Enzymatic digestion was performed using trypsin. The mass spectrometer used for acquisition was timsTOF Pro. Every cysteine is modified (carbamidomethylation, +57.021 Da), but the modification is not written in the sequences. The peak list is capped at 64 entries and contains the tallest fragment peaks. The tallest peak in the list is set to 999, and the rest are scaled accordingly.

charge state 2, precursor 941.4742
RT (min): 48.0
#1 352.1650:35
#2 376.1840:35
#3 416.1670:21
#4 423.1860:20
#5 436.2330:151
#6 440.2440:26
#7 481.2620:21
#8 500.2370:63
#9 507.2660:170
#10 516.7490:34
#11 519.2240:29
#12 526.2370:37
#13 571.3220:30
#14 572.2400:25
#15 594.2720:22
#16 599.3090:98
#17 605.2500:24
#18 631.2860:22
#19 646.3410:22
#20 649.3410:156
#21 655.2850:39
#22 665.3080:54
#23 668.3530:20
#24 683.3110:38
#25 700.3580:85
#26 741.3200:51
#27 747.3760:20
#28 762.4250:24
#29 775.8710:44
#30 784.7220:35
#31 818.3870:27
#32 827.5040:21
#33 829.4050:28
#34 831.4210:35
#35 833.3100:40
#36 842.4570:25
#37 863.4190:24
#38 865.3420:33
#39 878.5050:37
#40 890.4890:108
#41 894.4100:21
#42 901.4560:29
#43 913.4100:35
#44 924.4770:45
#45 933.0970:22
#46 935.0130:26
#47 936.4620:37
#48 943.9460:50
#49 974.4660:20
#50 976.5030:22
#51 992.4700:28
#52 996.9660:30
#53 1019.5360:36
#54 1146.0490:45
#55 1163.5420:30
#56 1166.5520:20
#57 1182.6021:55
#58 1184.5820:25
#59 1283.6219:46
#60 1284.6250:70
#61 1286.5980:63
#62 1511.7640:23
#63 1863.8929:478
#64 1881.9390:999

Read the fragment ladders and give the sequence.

For the precursor at m/z 941.4742 in charge state 2+, the neutral mass is 1880.934 Da.

We read the y series from the C-terminus, starting from water plus a proton (19.018):
y(n) 436.2330: +417.2152 = a gap, left open
y(n) 507.2660: +71.0330 = A
y(n) 649.3410: +142.0750 = a gap consistent with A + A
y(n) 762.4250: +113.0840 = L/I
y(n) 890.4890: +128.0640 = Q
y(n) 1019.5360: +129.0470 = E
y(n) 1182.6021: +163.0661 = Y
y(n) 1511.7640: +329.1619 = a gap, left open
The gap from the last y ion to the whole peptide (MH+) is 370.18, which corresponds to a gap, left open

b series | from N-terminus | start H+ (1.007):
b(n) 500.2370: +499.2297 = a gap, left open
b(n) 599.3090: +99.0720 = V
b(n) 700.3580: +101.0490 = T
b(n) 863.4190: +163.0610 = Y
b(n) 992.4700: +129.0510 = E

Across the two ladders, b 500.2370 to the complement of y 1511.7640: 129.05 = E

What the steps support is [gap 370.18]EVTYEQL[gap 142.0750]A[gap 417.2152]; they leave the rest open. Leu and Ile weigh the same, so both are written L.

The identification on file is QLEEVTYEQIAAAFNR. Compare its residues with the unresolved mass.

370.18 = QLE (calculated 370.185)
142.0750 = AA (calculated 142.074)
417.2152 = FNR (calculated 417.212)
Its calculated mass is 1880.927 Da, and the precursor gives 1880.934.

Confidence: 99%
Interpreted peaks: [(436.2330, "y3"), (500.2370, "b4"), (507.2660, "y4"), (599.3090, "b5"), (649.3410, "y6"), (700.3580, "b6"), (747.3760, "y13-H2O 2+"), (762.4250, "y7"), (863.4190, "b7"), (890.4890, "y8"), (974.4660, "b8-H2O"), (992.4700, "b8"), (1019.5360, "y9"), (1182.6021, "y10"), (1283.6219, "y11"), (1284.6250, "y11 13C"), (1511.7640, "y13"), (1881.9390, "parent")]